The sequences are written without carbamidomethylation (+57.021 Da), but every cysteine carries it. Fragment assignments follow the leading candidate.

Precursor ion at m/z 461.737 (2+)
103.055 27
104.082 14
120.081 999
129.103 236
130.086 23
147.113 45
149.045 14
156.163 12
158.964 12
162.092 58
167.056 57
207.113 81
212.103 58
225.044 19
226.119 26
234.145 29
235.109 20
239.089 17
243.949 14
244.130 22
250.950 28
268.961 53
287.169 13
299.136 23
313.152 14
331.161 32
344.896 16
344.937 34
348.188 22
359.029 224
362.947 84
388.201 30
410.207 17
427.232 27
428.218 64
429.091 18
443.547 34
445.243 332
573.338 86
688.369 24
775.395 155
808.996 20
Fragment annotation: {"120.081": "Imm-F", "445.243": "y4", "129.103": "y1-H2O", "775.395": "y7", "573.338": "y5", "207.113": "a2", "428.218": "y4-NH3", "212.103": "internal-PN", "147.113": "y1", "331.161": "y3-NH3", "388.201": "y7++", "234.145": "y2", "427.232": "y4-H2O", "688.369": "y6", "299.136": "internal-PNS", "130.086": "y1-NH3", "348.188": "y3", "244.130": "internal-DK", "235.109": "b2", "287.169": "y5++"}
Ranking:
  FSDKPNSK | 99%
Formula: C40H63N11O14; Monoisotopic mass: 921.4556 Da; Matched intensity: 74%; Order not fixed by the main ion series: none

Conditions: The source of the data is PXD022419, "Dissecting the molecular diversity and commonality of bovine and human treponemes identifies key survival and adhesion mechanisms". Experimental condition: organism: Treponema sp. T19; material: cell pellet. For digestion, trypsin was used. The experiment used Q Exactive as its mass spectrometer.